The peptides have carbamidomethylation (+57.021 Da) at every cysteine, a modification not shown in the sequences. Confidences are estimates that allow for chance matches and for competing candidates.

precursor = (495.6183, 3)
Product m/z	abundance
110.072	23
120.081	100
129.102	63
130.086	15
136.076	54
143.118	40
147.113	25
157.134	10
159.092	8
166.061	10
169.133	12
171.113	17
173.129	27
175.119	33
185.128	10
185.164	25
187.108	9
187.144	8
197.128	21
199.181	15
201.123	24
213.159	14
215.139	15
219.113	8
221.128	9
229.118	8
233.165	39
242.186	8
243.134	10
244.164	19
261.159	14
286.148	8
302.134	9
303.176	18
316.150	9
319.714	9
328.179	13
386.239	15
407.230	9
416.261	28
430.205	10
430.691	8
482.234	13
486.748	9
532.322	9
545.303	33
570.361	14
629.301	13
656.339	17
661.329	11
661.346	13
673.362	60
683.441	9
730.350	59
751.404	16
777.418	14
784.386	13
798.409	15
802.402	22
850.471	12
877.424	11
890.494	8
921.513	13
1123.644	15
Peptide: IKLSQLEQELQR
Estimated confidence: 0.99
Share of listed intensity explained: 23%; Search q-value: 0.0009; Observed mass: 1483.833 Da
Peak labels: 175.119 is y(1) | 303.176 is y(2) | 416.261 is y(3) | 545.303 is y(4) | 673.362 is y(5) | 802.402 is y(6) | 242.186 is b(2) | 570.361 is b(5) | 683.441 is b(6) | 286.148 is y(2)-NH3 | 656.339 is y(5)-NH3 | 328.179 is y(5)-H2O^2 | 784.386 is y(6)-H2O | 169.133 is b(3)-H2O^2

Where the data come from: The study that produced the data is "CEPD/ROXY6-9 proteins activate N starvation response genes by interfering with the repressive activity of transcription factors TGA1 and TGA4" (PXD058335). Taxonomy: Arabidopsis thaliana. Experimental condition: strain: Col-0; material: root; treatment: biotin 150 µM, 1 h; extract: streptavidin pull-down of biotinylated proteins. Protein cleavage by trypsin. The instrument used was Q Exactive HF. The software merged each recognised isotope cluster into one peak at charge 1.